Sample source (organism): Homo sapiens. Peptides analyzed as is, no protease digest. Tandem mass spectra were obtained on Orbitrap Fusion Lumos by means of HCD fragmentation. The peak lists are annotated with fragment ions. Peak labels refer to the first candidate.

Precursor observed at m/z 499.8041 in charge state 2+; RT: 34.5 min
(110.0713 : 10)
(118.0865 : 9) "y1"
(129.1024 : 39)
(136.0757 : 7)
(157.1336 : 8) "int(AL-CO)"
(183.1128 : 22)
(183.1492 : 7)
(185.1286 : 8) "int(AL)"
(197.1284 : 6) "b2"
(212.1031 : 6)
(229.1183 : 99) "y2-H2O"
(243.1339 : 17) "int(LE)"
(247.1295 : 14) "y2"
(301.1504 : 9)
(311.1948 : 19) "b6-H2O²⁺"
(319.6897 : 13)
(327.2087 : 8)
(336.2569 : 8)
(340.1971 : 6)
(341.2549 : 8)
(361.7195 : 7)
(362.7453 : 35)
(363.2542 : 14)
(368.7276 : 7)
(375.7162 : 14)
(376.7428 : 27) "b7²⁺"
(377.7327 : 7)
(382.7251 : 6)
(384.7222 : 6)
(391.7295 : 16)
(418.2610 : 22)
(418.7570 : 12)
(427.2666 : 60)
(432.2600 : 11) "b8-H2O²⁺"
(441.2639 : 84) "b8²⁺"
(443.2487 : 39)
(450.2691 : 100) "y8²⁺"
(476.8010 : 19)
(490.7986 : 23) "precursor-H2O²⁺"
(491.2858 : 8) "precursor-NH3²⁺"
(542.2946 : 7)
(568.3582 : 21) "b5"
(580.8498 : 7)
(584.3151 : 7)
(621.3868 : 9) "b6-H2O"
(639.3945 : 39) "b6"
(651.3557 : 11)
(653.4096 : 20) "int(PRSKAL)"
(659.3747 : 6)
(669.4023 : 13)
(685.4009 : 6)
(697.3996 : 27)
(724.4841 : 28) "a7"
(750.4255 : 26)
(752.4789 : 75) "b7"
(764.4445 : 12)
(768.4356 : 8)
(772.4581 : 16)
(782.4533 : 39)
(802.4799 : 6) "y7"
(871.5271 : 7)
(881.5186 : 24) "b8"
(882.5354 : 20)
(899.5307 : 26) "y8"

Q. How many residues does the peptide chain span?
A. Number of residues: 9.

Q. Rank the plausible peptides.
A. VPRSKALEV
How sure: very strong, 99%
Another precursor seems to contribute: KVIKNVAEV (2+, m/z 500.31): 341.2549 b3, 659.3747 y6, 772.4581 y7, 871.5271 y8, 882.5354 b8